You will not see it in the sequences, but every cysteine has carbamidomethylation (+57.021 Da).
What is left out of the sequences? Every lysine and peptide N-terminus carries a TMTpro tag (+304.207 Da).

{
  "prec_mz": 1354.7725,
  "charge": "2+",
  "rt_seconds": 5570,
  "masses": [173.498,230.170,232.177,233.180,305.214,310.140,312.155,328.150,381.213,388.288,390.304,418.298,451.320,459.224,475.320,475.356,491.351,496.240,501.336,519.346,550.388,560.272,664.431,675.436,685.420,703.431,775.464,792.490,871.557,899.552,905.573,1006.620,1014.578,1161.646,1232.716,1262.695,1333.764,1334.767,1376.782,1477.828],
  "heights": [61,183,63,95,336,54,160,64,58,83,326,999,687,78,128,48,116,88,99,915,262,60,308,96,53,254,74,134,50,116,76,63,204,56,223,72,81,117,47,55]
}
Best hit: LTPSPVDFTITPETLQNVK (prob. 0.99)
Mods: only the fixed ones
Monoisotopic mass: 2707.5293 Da
Precursor mass error: +0.4 ppm
Neutral mass: 2707.530 Da
Fragment annotation: intact tag at 305.214, int TPE-H2O at 310.140, int PVD at 312.155, int TPE at 328.150, int PSPV at 381.213, a1 at 390.304, b1 at 418.298, y1 at 451.320, int PVDF at 459.224, a2 at 491.351, int PSPVD at 496.240, b2-H2O at 501.336, b2 at 519.346, y2 at 550.388, int PVDFT at 560.272, y3 at 664.431, a4 at 675.436, b4-H2O at 685.420, b4 at 703.431, y4-NH3 at 775.464, y4 at 792.490, a6 at 871.557, b6 at 899.552, y5 at 905.573, y6 at 1006.620, b7 at 1014.578, b8 at 1161.646, y8 at 1232.716, b9 at 1262.695, y9 at 1333.764, y9 13C at 1334.767

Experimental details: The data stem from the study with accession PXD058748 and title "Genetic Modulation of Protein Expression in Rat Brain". Taxon: Rattus norvegicus. Sample conditions: material: whole brain. The sample was digested using trypsin. Instrument: Orbitrap Fusion (fragmentation by HCD).